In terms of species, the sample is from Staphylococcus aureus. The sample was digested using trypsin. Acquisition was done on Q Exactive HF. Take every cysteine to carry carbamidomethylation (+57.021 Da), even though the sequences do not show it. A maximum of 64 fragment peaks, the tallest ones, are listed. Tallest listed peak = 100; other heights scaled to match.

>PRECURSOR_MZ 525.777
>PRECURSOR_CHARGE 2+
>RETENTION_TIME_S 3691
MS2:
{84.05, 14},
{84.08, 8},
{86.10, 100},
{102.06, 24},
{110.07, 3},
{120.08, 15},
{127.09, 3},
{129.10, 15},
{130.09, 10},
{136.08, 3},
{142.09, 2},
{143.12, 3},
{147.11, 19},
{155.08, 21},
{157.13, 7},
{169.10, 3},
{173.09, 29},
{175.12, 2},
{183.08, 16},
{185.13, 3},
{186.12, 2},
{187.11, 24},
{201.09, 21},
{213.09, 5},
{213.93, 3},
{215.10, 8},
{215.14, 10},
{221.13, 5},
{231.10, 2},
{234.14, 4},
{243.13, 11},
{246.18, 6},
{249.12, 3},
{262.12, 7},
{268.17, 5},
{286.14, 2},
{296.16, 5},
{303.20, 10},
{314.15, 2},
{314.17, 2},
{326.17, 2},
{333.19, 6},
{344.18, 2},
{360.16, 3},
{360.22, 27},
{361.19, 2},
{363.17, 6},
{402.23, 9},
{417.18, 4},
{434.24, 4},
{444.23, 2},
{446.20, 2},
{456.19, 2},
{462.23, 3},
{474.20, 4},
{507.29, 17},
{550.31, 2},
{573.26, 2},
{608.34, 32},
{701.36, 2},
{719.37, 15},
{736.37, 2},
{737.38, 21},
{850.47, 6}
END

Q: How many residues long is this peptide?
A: The peptide is 10 residues long.

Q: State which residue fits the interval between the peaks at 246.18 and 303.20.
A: It works out to 57.02, which fits glycine (G) (residue mass 57.02).

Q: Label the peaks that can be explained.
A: 147.11: y1 | 246.18: y2 | 303.20: y3 | 360.22: y4 | 507.29: y5 | 608.34: y6 | 737.38: y7 | 850.47: y8 | 201.09: b2 | 314.17: b3 | 129.10: y1-H2O | 130.09: y1-NH3 | 719.37: y7-H2O | 183.08: b2-H2O | 296.16: b3-H2O | 102.06: a1 | 173.09: a2 | 157.13: int. AL-CO | 185.13: int. AL | 213.09: int. ET-H2O | 215.14: int. LE-CO | 221.13: int. TF-CO | 231.10: int. ET | 243.13: int. LE | 249.12: int. TF | 262.12: int. FGG | 326.17: int. LET-H2O | 344.18: int. LET | 361.19: int. FGGV | 363.17: int. TFGG | 84.05: E-H2O immonium | 84.08: K-NH3 immonium | 86.10: L/I immonium | 120.08: F immonium

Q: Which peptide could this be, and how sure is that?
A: EALETFGGVK
Reliability: 0.99

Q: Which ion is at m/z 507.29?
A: That peak, m/z 507.29, is y5: the last 5 residues (FGGVK), charge 1+.

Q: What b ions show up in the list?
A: b2 and b3.

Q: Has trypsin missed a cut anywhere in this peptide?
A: There are none.

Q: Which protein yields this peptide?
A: UDP-N-acetylmuramate--L-alanine ligase (murC, O31211), residues 287 to 296 (shared; other genes: 1).